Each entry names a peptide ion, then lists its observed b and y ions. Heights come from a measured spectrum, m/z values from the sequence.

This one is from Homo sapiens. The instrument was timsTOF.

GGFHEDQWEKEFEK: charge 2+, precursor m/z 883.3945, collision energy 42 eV
[423.224, 1.00](y_3) [528.220, 0.66](b_5) [552.266, 0.74](y_4) [643.247, 0.65](b_6) [680.361, 0.54](y_5)
[957.385, 0.53](b_8) [1238.569, 0.31](y_9) [1367.611, 0.20](y_10)

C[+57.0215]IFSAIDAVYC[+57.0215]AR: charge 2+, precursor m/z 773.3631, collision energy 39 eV
[274.122, 0.56](b_2) [406.187, 0.24](y_3) [421.190, 0.90](b_3) [508.222, 0.50](b_4) [569.250, 0.70](y_4)
[579.260, 0.61](b_5) [668.318, 1.00](y_5) [692.344, 0.32](b_6) [739.356, 0.55](y_6) [854.383, 0.69](y_7)
[878.408, 0.65](b_8) [967.467, 0.85](y_8) [1038.504, 0.48](y_9) [1125.536, 0.90](y_10) [1272.604, 0.18](y_11)

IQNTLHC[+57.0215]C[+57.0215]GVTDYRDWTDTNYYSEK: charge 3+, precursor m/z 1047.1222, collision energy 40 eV
[457.241, 1.00](b_4) [707.383, 0.42](b_6) [870.879, 0.96](y_13^2+) [904.405, 0.29](y_7) [1118.481, 0.81](b_18^2+)
[1136.976, 0.69](y_18^2+) [1285.521, 0.84](y_20^2+) [1389.090, 0.18](b_22^2+) [1449.608, 0.59](y_23^2+)

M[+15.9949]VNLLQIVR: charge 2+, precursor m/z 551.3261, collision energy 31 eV
[274.187, 0.91](y_2) [361.154, 0.30](b_3) [387.271, 0.49](y_3) [474.238, 0.50](b_4) [515.330, 0.74](y_4)
[628.414, 0.95](y_5) [715.381, 0.11](b_6) [741.498, 0.78](y_6) [855.541, 1.00](y_7)

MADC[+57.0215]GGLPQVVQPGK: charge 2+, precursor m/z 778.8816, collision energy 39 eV
[301.187, 0.62](y_3) [318.112, 0.18](b_3) [429.246, 0.28](y_4) [478.142, 0.15](b_4) [528.314, 0.31](y_5)
[592.185, 0.57](b_6) [627.382, 0.39](y_6) [705.269, 0.48](b_7) [755.441, 0.45](y_7) [802.322, 0.11](b_8)
[852.494, 1.00](y_8) [930.381, 0.07](b_9) [965.578, 0.35](y_9) [1022.599, 0.33](y_10) [1029.449, 0.29](b_10)
[1079.621, 0.61](y_11) [1128.518, 0.28](b_11) [1239.651, 0.33](y_12) [1256.576, 0.18](b_12) [1354.678, 0.07](y_13)

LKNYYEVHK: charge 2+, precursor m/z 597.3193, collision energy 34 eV
[284.172, 0.95](y_2) [356.229, 0.32](b_3) [383.240, 0.68](y_3) [512.283, 0.47](y_4) [519.293, 1.00](b_4)
[675.346, 0.15](y_5) [682.356, 0.61](b_5) [838.409, 0.45](y_6) [910.467, 0.13](b_7) [952.452, 0.06](y_7)
[1047.526, 0.06](b_8)

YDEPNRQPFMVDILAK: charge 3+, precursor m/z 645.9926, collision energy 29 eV
[279.098, 0.56](b_2) [408.140, 0.42](b_3) [444.318, 0.40](y_4) [452.201, 0.57](b_7^2+) [505.193, 0.36](b_4)
[517.291, 0.96](y_9^2+) [559.345, 0.28](y_5) [574.262, 0.06](b_9^2+) [658.413, 0.55](y_6) [716.392, 0.60](y_12^2+)
[764.919, 0.36](y_13^2+) [789.454, 0.47](y_7) [829.440, 1.00](y_14^2+) [886.954, 0.96](y_15^2+) [903.396, 0.25](b_7)
[936.522, 0.48](y_8) [1033.575, 0.48](y_9)

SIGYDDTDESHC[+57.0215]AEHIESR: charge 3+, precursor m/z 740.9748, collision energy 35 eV
[201.123, 0.10](b_2) [262.151, 0.22](y_2) [391.194, 0.59](y_3) [421.208, 0.49](b_4) [504.278, 0.78](y_4)
[536.235, 0.56](b_5) [569.757, 0.38](y_9^2+) [641.337, 0.65](y_5) [651.262, 0.46](b_6) [677.794, 0.69](y_11^2+)
[735.307, 0.54](y_12^2+) [770.379, 0.48](y_6) [785.831, 0.62](y_13^2+) [841.416, 0.07](y_7) [843.345, 0.39](y_14^2+)
[859.323, 0.53](b_15^2+) [900.858, 0.57](y_15^2+) [982.390, 0.52](y_16^2+) [996.379, 0.16](b_9) [1001.447, 0.46](y_8)
[1010.901, 1.00](y_17^2+) [1225.538, 0.16](y_10) [1469.607, 0.18](y_12)